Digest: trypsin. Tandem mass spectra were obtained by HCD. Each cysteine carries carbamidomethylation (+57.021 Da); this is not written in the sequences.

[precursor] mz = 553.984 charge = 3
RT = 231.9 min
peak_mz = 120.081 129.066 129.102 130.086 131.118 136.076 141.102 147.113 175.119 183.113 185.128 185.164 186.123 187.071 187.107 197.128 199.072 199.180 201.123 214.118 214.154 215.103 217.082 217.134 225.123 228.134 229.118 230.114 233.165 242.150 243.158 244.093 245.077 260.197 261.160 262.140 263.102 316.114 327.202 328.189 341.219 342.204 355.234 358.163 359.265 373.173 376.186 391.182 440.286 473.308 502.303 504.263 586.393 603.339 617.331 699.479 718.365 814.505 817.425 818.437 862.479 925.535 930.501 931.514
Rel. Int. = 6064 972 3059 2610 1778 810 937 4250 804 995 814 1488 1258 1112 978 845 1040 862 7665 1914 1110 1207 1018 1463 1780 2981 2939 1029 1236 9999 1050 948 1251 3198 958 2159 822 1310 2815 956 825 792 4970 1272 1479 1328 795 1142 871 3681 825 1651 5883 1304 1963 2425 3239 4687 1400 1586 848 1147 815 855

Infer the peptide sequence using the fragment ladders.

From precursor m/z 553.984 and charge 3+, the neutral mass comes to 1658.930 Da.

Series: y; read from: C-terminus; start: water plus a proton (19.018):
y1 147.113: +128.095 = K
y2 260.197: +113.084 = L/I
y3 359.265: +99.068 = V
y4 473.308: +114.043 = N
y5 586.393: +113.085 = L/I
y6 699.479: +113.086 = L/I
y7 814.505: +115.026 = D
From: last y ion; to: whole peptide (MH+); difference: 845.43 = a gap (residues unknown)

The b-ion series, read from the N-terminus, with a start of 1.007 (one proton):
b2 242.150: +241.143 = a gap that may be L/I + Q (this step gives no order)
b3 355.234: +113.084 = L/I
b4 502.303: +147.069 = F
b5 617.331: +115.028 = D

b 617.331 plus y 814.505 differs from the neutral mass plus two protons by 229.11 = a gap that may be Q + T (this step gives no order)

Reading, N- to C-terminus: {241.143}LFD{229.11}DLLNVLK (unresolved stretches are given as masses). L is written for L/I.

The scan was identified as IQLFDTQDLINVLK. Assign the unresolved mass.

241.143 = IQ (calculated 241.143)
229.11 = TQ (calculated 229.106)
Total: 1658.924 Da calculated, 1658.930 Da from the precursor.

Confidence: 99%
Peak assignments:
y1 +K: 147.11
y2 +L: 260.20
y3 +V: 359.27
y4 +N: 473.31
y5 +I: 586.39
y6 +L: 699.48
y7 +D: 814.51
b2 +IQ: 242.15
b3 +L: 355.23
b4 +F: 502.30
b5 +D: 617.33
y1-H2O: 129.10
y1-NH3: 130.09
y8-NH3: 925.54
b2-NH3: 225.12
a2: 214.15
int(NV-CO): 186.12
int(DT-H2O): 199.07
int(DL-CO): 201.12
int(NV): 214.12
int(DT): 217.08
int(IN): 228.13
int(DL): 229.12
int(TQ): 230.11
int(LF-CO): 233.17
int(QD): 244.09
int(LF): 261.16
int(FD): 263.10
int(INV): 327.20
int(LIN): 341.22
int(DLI): 342.20
int(LFD): 376.19
int(LINV): 440.29
imm(F): 120.08